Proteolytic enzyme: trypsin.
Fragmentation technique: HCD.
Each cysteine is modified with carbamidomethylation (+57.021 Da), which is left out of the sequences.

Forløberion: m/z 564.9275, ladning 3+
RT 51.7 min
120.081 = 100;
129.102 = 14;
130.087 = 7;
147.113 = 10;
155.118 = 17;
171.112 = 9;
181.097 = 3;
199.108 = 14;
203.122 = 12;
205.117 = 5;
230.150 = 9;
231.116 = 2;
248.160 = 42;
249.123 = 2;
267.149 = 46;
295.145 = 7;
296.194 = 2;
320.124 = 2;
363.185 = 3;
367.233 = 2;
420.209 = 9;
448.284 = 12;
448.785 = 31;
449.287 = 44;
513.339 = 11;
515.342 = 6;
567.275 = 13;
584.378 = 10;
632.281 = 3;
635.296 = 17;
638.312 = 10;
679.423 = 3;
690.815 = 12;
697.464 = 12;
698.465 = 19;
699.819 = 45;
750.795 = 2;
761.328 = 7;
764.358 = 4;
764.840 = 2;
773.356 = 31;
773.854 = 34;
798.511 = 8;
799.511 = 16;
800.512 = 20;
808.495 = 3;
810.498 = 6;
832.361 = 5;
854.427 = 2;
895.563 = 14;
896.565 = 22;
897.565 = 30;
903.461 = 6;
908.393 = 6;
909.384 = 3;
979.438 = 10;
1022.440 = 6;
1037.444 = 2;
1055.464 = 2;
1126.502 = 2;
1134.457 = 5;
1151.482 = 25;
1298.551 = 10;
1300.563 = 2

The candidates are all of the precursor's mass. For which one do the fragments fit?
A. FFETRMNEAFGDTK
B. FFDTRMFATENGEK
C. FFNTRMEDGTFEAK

The answer is A. Compare the matched b and y ions: 12 for A, 4 for B and 4 for C.

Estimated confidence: 99%
Fragment annotation:
120.081,Imm-F
129.102,y1-H2O
130.087,y1-NH3
147.113,y1
230.150,y2-H2O
248.160,y2
267.149,a2
295.145,b2
320.124,int FGD
363.185,y3
420.209,y4
567.275,y5
635.296,y11^2+
638.312,y6
690.815,y12-H2O^2+
699.819,y12^2+
764.358,y13-H2O^2+
764.840,b13-H2O^2+
773.356,y13^2+
773.854,y13^2+ isotope
908.393,b7-H2O
909.384,b7-NH3
1037.444,b8-H2O
1055.464,b8
1126.502,b9
Probably co-isolated: VMPTLAPVVAK, 2+, precursor 563.34. Ions: b2 231.116, y5 513.339, y6 584.378, y7 697.464, y8 798.511, y9 895.563